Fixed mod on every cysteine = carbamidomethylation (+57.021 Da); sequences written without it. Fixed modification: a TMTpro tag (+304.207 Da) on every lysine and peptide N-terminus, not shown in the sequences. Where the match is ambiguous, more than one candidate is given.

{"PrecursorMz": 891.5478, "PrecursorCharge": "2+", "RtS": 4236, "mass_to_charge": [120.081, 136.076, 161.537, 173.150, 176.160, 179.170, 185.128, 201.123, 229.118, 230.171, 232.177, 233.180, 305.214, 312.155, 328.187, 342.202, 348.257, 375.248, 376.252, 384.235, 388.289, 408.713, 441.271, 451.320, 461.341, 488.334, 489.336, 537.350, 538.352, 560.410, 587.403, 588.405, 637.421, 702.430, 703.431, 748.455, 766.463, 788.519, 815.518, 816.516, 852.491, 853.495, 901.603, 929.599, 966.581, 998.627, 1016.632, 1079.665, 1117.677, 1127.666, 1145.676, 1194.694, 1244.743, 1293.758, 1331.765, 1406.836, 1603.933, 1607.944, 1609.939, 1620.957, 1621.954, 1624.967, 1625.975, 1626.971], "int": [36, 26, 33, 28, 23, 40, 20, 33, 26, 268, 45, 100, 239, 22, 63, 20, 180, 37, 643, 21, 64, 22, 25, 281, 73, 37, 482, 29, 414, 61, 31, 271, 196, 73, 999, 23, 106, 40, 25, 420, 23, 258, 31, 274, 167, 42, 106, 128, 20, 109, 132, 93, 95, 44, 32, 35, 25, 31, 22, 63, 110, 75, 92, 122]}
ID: ALVDILSEVSK (prob. 99%)
Mods: only the fixed ones | Precursor neutral mass: 1781.081 Da | Stretches of unproven order: none
Peak annotations: {"451.320": "y(1)", "538.352": "y(2)", "637.421": "y(3)", "766.463": "y(4)", "853.495": "y(5)", "966.581": "y(6)", "1079.665": "y(7)", "1194.694": "y(8)", "1293.758": "y(9)", "1406.836": "y(10)", "376.252": "b(1)", "489.336": "b(2)", "588.405": "b(3)", "703.431": "b(4)", "816.516": "b(5)", "929.599": "b(6)", "1016.632": "b(7)", "1145.676": "b(8)", "1244.743": "b(9)", "1331.765": "b(10)", "748.455": "y(4)-H2O", "998.627": "b(7)-H2O", "1127.666": "b(8)-H2O", "348.257": "a(1)", "461.341": "a(2)", "560.410": "a(3)", "788.519": "a(5)", "901.603": "a(6)", "1117.677": "a(8)", "201.123": "int. LS", "229.118": "int. DI", "328.187": "int. LVD", "342.202": "int. DIL", "441.271": "int. LVDI", "305.214": "tag ion"}

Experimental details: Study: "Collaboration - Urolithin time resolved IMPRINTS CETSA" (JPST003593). The specimen is from Homo sapiens. Experimental condition: strain: HEK293; material: cells; fraction: 18. The peptides come from proteins digested with trypsin. Fragment spectra were generated by HCD and measured on Q Exactive.